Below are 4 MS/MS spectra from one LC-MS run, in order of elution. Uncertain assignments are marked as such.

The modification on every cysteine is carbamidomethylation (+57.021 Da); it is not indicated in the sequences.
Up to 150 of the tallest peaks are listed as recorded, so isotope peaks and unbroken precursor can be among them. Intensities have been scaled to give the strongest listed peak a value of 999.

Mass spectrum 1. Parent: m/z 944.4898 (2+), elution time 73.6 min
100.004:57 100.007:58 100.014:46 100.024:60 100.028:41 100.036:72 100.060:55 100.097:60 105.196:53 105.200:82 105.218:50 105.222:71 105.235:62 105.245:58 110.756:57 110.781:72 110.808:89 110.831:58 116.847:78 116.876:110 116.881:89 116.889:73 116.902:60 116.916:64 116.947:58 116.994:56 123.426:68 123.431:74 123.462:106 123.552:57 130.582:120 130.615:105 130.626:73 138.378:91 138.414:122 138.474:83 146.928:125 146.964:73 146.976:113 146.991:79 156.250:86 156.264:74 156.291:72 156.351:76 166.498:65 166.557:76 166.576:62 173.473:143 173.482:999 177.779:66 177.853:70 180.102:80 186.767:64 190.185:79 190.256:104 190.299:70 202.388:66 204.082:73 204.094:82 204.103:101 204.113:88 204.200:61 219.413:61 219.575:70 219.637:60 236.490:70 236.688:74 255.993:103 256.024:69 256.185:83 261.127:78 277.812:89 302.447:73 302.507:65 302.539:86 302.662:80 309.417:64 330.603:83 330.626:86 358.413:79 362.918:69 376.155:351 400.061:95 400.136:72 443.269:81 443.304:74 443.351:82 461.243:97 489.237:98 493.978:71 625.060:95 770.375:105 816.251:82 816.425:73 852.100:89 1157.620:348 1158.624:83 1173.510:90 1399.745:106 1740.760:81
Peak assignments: y11 = 1157.620, y13 +LE = 1399.745, b2 +LM(ox) = 261.127, b3 +D = 376.155, b4 +I = 489.237, a4 = 461.243, y11 isotope = 1158.624
Peptide call: LM(ox)DILEPTQQTVDALGK
Confidence in the match: strong
Modified residues: oxidation on M2 | Precursor mass error: -0.5 ppm | Protein: Small ribosomal subunit protein uS10 (rpsJ, Q72CI1) | Position in protein: 76-92

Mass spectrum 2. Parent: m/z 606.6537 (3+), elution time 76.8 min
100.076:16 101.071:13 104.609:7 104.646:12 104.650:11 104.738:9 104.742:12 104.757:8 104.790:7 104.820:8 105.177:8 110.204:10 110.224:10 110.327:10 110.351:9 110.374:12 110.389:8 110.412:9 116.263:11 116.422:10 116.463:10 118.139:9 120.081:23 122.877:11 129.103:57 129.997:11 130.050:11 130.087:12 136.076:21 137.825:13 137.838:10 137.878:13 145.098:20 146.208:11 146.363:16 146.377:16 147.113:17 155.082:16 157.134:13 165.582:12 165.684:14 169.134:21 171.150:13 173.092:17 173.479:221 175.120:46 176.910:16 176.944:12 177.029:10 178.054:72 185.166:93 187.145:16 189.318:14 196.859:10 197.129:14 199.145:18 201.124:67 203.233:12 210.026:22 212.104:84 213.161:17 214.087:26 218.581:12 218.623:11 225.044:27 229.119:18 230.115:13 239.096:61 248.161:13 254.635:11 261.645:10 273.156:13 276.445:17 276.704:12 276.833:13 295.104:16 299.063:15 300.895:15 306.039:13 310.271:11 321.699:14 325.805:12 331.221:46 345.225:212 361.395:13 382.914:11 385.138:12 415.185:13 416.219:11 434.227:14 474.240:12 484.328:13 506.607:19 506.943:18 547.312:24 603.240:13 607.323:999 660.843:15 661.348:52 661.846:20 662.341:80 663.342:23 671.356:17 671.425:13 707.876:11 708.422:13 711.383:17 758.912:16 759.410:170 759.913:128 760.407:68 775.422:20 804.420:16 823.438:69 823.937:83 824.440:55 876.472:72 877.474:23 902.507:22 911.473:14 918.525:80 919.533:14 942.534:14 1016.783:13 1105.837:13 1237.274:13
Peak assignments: y1 +K = 147.113, y2 +T = 248.161, y4 +GE = 434.227, y5 +L = 547.312, y6 +D = 662.341, y7 +L = 775.422, y8 +T = 876.472, b2 +IV = 213.161, y1-H2O = 129.103, y1-NH3 = 130.087, y4-H2O = 416.219, a2 = 185.166, y6 isotope = 663.342, y8 isotope = 877.474
Peptide call: IVDIDADTVTLDLGETK
Confidence in the match: strong
Modified residues: none | Precursor mass error: +4.8 ppm | Protein: Sec translocon accessory complex subunit YajC (yajC, Q72B19) | Position in protein: 76-92

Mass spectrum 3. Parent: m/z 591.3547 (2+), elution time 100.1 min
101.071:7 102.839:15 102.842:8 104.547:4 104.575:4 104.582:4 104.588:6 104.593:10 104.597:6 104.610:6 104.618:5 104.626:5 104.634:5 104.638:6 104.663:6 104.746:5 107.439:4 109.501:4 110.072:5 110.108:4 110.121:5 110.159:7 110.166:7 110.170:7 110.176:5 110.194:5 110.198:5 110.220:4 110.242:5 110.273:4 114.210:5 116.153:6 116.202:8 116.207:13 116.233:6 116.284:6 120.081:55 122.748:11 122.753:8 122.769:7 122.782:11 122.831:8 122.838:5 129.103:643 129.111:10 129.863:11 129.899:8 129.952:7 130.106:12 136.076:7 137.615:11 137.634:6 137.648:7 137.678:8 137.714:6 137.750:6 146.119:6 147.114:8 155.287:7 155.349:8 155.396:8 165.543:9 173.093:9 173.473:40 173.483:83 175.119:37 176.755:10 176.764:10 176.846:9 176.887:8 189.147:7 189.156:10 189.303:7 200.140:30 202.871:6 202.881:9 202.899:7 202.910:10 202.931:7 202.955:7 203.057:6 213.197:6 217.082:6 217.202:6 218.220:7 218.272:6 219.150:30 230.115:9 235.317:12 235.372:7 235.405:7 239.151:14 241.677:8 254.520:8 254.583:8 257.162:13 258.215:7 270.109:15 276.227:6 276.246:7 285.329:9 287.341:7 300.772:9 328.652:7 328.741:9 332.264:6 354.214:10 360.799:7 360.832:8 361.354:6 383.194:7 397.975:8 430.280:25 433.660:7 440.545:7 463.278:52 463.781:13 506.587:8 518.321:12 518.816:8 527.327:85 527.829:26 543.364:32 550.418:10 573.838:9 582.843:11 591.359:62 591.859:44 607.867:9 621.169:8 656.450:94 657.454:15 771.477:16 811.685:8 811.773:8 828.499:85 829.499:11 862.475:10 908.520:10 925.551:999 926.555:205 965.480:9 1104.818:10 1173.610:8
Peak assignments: y1 +R = 175.119, y4 +AAL = 430.280, y5 +L = 543.364, y6 +L = 656.450, y7 +D = 771.477, y8 +G = 828.499, y9 +P = 925.551, y9 2+ = 463.278, y10 2+ +K = 527.327, b3 +GAK = 257.162, b4 +P = 354.214, y9-NH3 = 908.520, y10-H2O 2+ = 518.321, y10-NH3 2+ = 518.816, b3-H2O = 239.151, a2 = 101.071, parent-NH3 2+ = 582.843, parent 2+ = 591.359, internal-AK = 200.140, internal-PGD = 270.109, internal-PGDL = 383.194, y9 2+ isotope = 463.781, y10 2+ isotope = 527.829, parent 2+ isotope = 591.859, y6 isotope = 657.454, y8 isotope = 829.499, y9 isotope = 926.555
Peptide call: GAKPGDLLAALR
Confidence in the match: very strong
Modified residues: none | Precursor mass error: +1.7 ppm | Protein: Heterodisulfide reductase, transmembrane subunit, putative (DVU_0850, Q72DS9) | Position in protein: 85-96

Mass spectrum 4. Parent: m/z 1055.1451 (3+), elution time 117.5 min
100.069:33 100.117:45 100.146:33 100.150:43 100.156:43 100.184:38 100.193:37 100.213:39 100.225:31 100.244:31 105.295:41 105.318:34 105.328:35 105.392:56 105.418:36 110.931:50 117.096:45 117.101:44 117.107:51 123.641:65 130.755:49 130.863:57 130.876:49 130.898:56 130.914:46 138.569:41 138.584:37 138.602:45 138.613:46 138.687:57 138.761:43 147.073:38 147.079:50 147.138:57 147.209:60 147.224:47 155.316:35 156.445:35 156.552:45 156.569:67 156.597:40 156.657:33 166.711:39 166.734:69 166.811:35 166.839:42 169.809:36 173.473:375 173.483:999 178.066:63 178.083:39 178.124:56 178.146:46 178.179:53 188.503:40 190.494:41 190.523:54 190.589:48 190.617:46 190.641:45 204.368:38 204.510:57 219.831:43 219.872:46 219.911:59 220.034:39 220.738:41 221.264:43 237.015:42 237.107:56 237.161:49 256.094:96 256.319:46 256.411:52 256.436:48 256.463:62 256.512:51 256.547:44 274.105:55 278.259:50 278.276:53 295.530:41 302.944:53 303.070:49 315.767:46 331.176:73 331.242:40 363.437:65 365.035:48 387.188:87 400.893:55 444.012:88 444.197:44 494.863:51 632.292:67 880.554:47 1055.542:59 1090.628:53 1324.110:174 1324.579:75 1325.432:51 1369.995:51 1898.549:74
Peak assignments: y2 2+ +EK = 138.584, y6 = 632.292, b3 +GSE = 274.105, b4 +I = 387.188, b3-H2O = 256.094
Peptide call: GSEIMPTEPYLLGSHSGCCGIWVSGPDEK
Confidence in the match: weak

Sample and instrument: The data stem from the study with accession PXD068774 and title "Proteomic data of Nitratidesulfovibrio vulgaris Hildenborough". The biological source of the sample is Nitratidesulfovibrio vulgaris str. Hildenborough. Experimental condition: strain: Hildenborough DSM 644; material: whole cell pellet; treatment: no sulfamethoxazole; dose: 0 µM; medium: hydrogen, acetate, sulfate; time: day 31, late stationary phase; extract: tryptic digest of crude extract. The proteins had been digested by trypsin. Acquisition details: instrument Orbitrap Fusion, fragmentation HCD.